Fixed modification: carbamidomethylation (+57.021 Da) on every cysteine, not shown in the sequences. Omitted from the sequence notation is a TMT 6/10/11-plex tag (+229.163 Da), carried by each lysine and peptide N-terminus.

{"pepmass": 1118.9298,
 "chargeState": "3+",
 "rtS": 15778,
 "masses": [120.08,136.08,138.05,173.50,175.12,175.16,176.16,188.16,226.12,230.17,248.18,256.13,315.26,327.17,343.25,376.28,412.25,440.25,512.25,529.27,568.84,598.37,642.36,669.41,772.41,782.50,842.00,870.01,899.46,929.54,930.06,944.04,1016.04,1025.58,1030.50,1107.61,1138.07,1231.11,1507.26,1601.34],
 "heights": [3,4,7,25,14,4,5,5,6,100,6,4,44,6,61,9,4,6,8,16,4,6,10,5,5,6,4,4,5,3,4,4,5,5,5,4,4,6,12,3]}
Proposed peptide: LPASALLGEENKGFYYLMQELPQER
Certainty: highly likely
Chemical formula: C147[13C]8H242N34[15N]2O44S
Monoisotopic mass: 3353.7735 Da
Precursor mass error: -1.8 ppm
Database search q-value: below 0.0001
Marked peaks: 175.12 (y1); 529.27 (y4); 642.36 (y5); 899.46 (y7); 1030.50 (y8); 1016.04 (y14^2+); 343.25 (b1); 598.37 (b4); 669.41 (b5); 782.50 (b6); 870.01 (b13^2+); 512.25 (y4-NH3); 315.26 (a1); 226.12 (int(PQ)); 256.13 (int(PAS)); 327.17 (int(PASA)); 440.25 (int(PASAL)); 120.08 (imm. F); 136.08 (imm. Y); 230.17 (tag ion)

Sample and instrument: Sample: Sus scrofa domesticus. Protease: trypsin. Spectra from Orbitrap Fusion, fragmentation method HCD.